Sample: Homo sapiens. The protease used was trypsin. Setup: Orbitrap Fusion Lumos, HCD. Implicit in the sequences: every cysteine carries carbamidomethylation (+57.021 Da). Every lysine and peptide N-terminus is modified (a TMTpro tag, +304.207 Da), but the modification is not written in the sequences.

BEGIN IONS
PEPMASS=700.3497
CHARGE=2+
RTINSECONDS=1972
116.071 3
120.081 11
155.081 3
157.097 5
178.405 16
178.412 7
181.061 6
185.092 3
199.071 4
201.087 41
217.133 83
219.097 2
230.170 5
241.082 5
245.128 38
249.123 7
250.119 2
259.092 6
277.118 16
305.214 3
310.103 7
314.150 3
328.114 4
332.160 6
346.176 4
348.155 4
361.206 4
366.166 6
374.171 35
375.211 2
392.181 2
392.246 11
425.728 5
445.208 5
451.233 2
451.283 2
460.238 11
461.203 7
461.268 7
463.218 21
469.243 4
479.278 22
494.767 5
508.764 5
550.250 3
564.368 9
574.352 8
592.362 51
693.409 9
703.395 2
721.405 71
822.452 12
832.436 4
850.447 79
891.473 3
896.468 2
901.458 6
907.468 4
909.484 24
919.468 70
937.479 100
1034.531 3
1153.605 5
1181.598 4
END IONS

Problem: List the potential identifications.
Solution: SSLEESPFEA 99%

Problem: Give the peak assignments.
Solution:
immonium F: 120.081
SP-CO internal: 157.097
SP internal: 185.092
y2-H2O: 201.087
PF-CO internal: 217.133
y2: 219.097
EE-H2O internal: 241.082
PF internal: 245.128
FE-CO internal: 249.123
EE internal: 259.092
FE internal: 277.118
cleaved tag: 305.214
SPF-H2O internal: 314.150
SPF internal: 332.160
y3-H2O: 348.155
y3: 366.166
PFE internal: 374.171
b1: 392.246
y4-H2O: 445.208
a2: 451.283
ESPF internal: 461.203
b2-H2O: 461.268
y4: 463.218
b2: 479.278
y5: 550.250
a3: 564.368
b3-H2O: 574.352
b3: 592.362
a4: 693.409
b4-H2O: 703.395
b4: 721.405
a5: 822.452
b5-H2O: 832.436
b5: 850.447
a6: 909.484
b6-H2O: 919.468
b6: 937.479
b7: 1034.531
a8: 1153.605
b8: 1181.598

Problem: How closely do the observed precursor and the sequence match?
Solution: +0.7 ppm, based on a calculated m/z of 700.3492.

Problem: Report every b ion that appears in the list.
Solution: b1, b2, b3, b4, b5, b6, b7 and b8.